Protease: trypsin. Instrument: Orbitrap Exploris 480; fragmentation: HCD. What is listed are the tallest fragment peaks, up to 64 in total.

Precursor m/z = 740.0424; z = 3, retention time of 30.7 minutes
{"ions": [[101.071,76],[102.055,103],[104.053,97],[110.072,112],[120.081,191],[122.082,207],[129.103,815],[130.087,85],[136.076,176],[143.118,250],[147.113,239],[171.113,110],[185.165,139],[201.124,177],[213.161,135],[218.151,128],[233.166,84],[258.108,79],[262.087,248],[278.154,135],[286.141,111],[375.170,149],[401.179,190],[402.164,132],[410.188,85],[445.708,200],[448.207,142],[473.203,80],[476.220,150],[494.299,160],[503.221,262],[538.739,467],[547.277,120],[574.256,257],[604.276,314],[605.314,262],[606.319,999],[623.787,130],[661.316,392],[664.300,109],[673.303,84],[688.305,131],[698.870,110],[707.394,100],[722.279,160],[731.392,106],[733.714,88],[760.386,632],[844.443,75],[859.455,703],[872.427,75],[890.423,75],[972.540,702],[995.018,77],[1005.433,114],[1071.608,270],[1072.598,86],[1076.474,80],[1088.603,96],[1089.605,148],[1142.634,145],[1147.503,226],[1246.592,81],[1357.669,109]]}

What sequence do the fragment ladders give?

Neutral precursor mass: 2217.105 Da, from m/z 740.0424 at charge 3+.

y-ion series, C-terminus onward, starting at 19.018 (water plus a proton):
y1 147.113: +128.095 = K
y2 218.151: +71.038 = A
y4 448.207: +230.056 = maybe D + D
y5 547.277: +99.070 = V
y6 661.316: +114.039 = N
y7 760.386: +99.070 = V
y8 859.455: +99.069 = V
y9 972.540: +113.085 = L/I
y10 1071.608: +99.068 = V
y11 1142.634: +71.026 = A
Going from the last y ion to the whole peptide (MH+): 1075.48 = a gap that this step does not resolve

Reading the b ions from the N-terminus, with a proton (1.007) as the start:
b2 262.087: +261.080 = a gap that could be M(+15.99) + N
b3 375.170: +113.083 = L/I
b4 476.220: +101.050 = T
b(n) 604.276: +128.056 = a gap that could be Q, or A + G
b(n) 1005.433: +401.157 = a gap that this step does not resolve
b(n) 1076.474: +71.041 = A
b(n) 1147.503: +71.029 = A

Combined: (261.080 Da)LT(128.056 Da)(401.157 Da)AAVLVVNV(230.056 Da)AK. These steps give only the mass of each gap. Leu and Ile weigh the same, so both are written L.

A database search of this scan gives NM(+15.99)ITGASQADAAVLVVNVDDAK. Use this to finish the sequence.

261.080: NM(+15.99), 261.078 by calculation
128.056: GA, 128.059 by calculation
401.157: SQAD, 401.155 by calculation
230.056: DD, 230.054 by calculation
The peptide's calculated mass is 2217.095 Da.

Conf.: 99%
Annotation:
129.103	y1-H2O
859.455	y8
972.540	y9
760.386	y7
661.316	y6
604.276	b6
1071.608	y10
143.118	internal AV-CO
262.087	b2
147.113	y1
1147.503	b12
201.124	y2-NH3
476.220	b4
375.170	b3
1142.634	y11
448.207	y4
185.165	internal VL-CO
213.161	internal VL
402.164	internal SQAD
218.151	y2
547.277	y5
1005.433	b10
171.113	internal AV
104.053	imm M
130.087	y1-NH3
673.303	b7-H2O
1246.592	b13
1076.474	b11
258.108	internal ADA
101.071	imm Q